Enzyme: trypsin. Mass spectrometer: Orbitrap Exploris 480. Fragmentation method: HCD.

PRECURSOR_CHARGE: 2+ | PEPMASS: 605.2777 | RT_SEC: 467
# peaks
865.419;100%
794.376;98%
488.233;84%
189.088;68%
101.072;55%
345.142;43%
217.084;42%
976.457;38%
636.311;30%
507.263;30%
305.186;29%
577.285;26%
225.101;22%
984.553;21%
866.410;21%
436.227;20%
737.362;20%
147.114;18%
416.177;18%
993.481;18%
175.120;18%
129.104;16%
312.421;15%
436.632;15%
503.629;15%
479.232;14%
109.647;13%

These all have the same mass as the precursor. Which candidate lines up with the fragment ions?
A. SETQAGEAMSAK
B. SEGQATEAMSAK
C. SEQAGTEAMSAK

Answer: C, SEQAGTEAMSAK. b and y ions matched: 7 for A, 8 for B and 12 for C.

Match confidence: almost certain
Ions assigned: {"y9": 865.419, "y8": 794.376, "y10-H2O^2": 488.233, "a2": 189.088, "imm Q": 101.072, "b3": 345.142, "b2": 217.084, "y10-NH3": 976.457, "y6": 636.311, "y5": 507.263, "y3": 305.186, "y4": 436.227, "y7": 737.362, "y1": 147.114, "b4": 416.177, "y10": 993.481, "y1-H2O": 129.104}